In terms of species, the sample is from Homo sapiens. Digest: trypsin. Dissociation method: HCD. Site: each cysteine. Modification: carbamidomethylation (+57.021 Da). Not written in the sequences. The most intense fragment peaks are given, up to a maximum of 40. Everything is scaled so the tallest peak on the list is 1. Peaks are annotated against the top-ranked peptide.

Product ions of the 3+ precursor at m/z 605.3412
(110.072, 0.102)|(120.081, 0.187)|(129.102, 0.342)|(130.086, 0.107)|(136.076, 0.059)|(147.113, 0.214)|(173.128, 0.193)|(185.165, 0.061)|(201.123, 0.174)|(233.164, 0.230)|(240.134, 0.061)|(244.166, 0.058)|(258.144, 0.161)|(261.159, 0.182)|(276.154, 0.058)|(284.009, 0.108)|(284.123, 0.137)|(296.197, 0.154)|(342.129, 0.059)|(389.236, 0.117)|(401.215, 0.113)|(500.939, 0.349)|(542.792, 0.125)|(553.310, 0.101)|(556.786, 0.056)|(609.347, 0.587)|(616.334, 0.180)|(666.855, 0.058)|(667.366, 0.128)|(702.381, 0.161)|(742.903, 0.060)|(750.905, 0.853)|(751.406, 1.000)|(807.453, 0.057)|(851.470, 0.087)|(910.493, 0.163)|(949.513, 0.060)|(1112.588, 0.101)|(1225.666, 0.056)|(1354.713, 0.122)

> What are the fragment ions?
129.102 (y1-H2O); 130.086 (y1-NH3); 136.076 (imm. Y); 147.113 (y1); 173.128 (a2); 201.123 (b2); 258.144 (y2-H2O); 276.154 (y2); 284.123 (PAD internal); 296.197 (b3-H2O); 389.236 (y3); 500.939 (y13^3); 553.310 (PADIR internal); 609.347 (y10^2); 666.855 (y11^2); 702.381 (y12^2); 750.905 (y13^2); 751.406 (y13^2+i); 807.453 (y14^2)

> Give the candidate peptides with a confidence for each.
LSLPADIRLPEGYLEK - firm